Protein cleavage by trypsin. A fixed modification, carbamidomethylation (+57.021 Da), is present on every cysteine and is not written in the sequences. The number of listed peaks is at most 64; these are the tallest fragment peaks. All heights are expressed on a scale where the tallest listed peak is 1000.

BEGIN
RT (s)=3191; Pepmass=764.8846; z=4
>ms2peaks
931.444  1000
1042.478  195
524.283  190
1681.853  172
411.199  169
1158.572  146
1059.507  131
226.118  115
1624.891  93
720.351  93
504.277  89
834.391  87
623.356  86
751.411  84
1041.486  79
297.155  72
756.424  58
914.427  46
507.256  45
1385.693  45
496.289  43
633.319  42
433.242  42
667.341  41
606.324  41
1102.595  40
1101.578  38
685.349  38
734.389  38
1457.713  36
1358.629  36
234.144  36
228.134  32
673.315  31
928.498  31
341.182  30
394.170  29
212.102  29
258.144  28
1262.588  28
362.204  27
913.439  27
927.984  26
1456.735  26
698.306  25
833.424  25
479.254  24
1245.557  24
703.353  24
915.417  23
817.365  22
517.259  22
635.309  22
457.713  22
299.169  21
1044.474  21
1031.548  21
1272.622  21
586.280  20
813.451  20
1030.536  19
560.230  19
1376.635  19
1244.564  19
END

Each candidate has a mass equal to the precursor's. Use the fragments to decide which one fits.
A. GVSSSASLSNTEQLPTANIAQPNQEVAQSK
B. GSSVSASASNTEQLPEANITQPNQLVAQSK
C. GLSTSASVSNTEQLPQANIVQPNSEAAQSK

Which one? C, GLSTSASVSNTEQLPQANIVQPNSEAAQSK.

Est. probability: 99%
Peak identities: 931.444 y9; 1042.478 y10-NH3; 524.283 internal PQANI; 1681.853 y16; 411.199 internal PQAN; 1158.572 y11; 1059.507 y10; 226.118 internal PQ; 720.351 y7; 504.277 y5; 834.391 y8; 1041.486 y10-H2O; 297.155 internal PQA; 914.427 y9-NH3; 1385.693 y13; 633.319 y6; 433.242 y4; 685.349 b8-H2O; 1358.629 b14-NH3; 234.144 y2; 228.134 internal NI; 341.182 b4-H2O; 212.102 internal PN; 258.144 b3; 1262.588 b13; 362.204 y3; 913.439 y9-H2O; 1456.735 y14; 1245.557 b13-NH3; 703.353 b8; 817.365 y8-NH3; 517.259 b6; 457.713 y9-NH3 2+; 299.169 internal ANI; 586.280 b7-H2O; 1244.564 b13-H2O